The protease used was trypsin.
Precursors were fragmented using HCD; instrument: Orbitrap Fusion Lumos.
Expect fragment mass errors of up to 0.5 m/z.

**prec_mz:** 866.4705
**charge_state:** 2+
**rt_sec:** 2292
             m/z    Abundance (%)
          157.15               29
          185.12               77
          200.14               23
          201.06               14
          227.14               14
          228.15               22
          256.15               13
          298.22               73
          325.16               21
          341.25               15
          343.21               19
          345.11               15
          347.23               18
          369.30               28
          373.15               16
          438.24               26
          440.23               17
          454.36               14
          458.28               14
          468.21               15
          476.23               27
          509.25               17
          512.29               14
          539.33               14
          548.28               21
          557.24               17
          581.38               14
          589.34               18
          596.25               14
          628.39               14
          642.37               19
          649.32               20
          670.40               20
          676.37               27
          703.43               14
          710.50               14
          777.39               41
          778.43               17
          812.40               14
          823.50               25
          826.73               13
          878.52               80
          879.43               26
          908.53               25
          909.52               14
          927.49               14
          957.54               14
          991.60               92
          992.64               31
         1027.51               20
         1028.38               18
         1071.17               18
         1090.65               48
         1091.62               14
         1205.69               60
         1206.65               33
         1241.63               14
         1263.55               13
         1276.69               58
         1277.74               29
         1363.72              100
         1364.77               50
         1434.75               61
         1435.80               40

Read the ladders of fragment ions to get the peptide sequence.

The 2+ precursor at m/z 866.4705 corresponds to a neutral mass of 1730.926 Da.

For the y series, read from the C-terminus and start from water plus a proton (19.018):
y? 347.23: +328.21 = a stretch of undetermined residues
y? 476.23: +129.00 = E
y? 589.34: +113.11 = L/I
y? 676.37: +87.03 = S
y? 777.39: +101.02 = T
y? 878.52: +101.13 = T
y? 991.60: +113.08 = L/I
y? 1090.65: +99.05 = V
y? 1205.69: +115.04 = D
y? 1276.69: +71.00 = A
y? 1363.72: +87.03 = S
y? 1434.75: +71.03 = A
Delta (MH+ - last y): 297.18 = possibly C(+57.02) + H

b series read N-terminus first; origin at a proton (1.007):
b2 185.12: +184.11 = possibly A + L/I, or P + S
b3 298.22: +113.10 = L/I
b4 369.30: +71.08 = A
b? 642.37: +273.07 = possibly C(+57.02) + L/I, or S + W

These steps get as far as (184.11 Da)LASADVLTTSLE(328.21 Da), leaving the gaps open. Each L may be isoleucine.

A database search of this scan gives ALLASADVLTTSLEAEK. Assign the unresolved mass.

AL accounts for the 184.11 gap (calc. 184.121).
AEK accounts for the 328.21 gap (calc. 328.175).
The peptide's calculated mass is 1730.930 Da.

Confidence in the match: confident
Fragment annotation: 347.23 y3 | 476.23 y4 | 589.34 y5 | 676.37 y6 | 777.39 y7 | 878.52 y8 | 991.60 y9 | 1090.65 y10 | 1205.69 y11 | 1276.69 y12 | 1363.72 y13 | 1434.75 y14 | 185.12 b2 | 298.22 b3 | 369.30 b4 | 642.37 b7 | 458.28 y4-H2O | 438.24 b5-H2O | 509.25 b6-H2O | 157.15 a2 | 341.25 a4 | 778.43 y7 isotope | 879.43 y8 isotope | 992.64 y9 isotope | 1091.62 y10 isotope | 1206.65 y11 isotope | 1277.74 y12 isotope | 1364.77 y13 isotope | 1435.80 y14 isotope